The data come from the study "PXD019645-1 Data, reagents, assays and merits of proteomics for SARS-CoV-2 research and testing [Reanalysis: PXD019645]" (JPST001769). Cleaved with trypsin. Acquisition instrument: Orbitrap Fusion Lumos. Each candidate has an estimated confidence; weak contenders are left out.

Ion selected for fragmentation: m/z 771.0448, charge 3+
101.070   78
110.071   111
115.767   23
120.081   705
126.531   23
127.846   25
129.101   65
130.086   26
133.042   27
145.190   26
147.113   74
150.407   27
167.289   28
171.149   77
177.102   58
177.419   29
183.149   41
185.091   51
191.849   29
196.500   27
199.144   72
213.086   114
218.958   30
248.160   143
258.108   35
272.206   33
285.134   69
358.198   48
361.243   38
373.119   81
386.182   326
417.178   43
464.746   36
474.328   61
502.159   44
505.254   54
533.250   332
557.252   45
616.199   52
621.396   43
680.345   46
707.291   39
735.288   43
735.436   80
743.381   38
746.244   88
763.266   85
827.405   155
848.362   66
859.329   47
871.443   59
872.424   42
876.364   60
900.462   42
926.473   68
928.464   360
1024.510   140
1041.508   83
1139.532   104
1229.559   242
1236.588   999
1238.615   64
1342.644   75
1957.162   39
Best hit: TFHFPLQGFPDC[Carbamidomethyl]ENFLLTK, 0.99
PTMs: carbamidomethylation on C12
Molecular formula: C109H155N25O29S
Mass error: -0.8 ppm
Bond coverage: 14 of 18
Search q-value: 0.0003
Measured neutral mass: 2310.113 Da
Order not shown by the fragments: T1-H3, P5-L6, C12-E13
Ion assignments: 1236.588 [y10]; 120.081 [immonium F]; 928.464 [b8]; 533.250 [b4]; 386.182 [b3]; 248.160 [y2]; 1024.510 [y8]; 213.086 [internal PD]; 110.071 [immonium H]; 1139.532 [y9]; 763.266 [internal PDC[Carbamidomethyl]ENF]; 373.119 [internal PDC[Carbamidomethyl]]; 735.436 [y6]; 101.070 [immonium Q]; 147.113 [y1]; 285.134 [internal FH]; 129.101 [y1-H2O]; 474.328 [y4]; 871.443 [b7]; 505.254 [a4]; 616.199 [internal PDC[Carbamidomethyl]EN]; 185.091 [internal PD-CO]; 502.159 [internal PDC[Carbamidomethyl]E]; 621.396 [y5]; 417.178 [internal GFPD]; 743.381 [b6]; 361.243 [y3]; 133.042 [immonium C(cam)]; 130.086 [y1-NH3]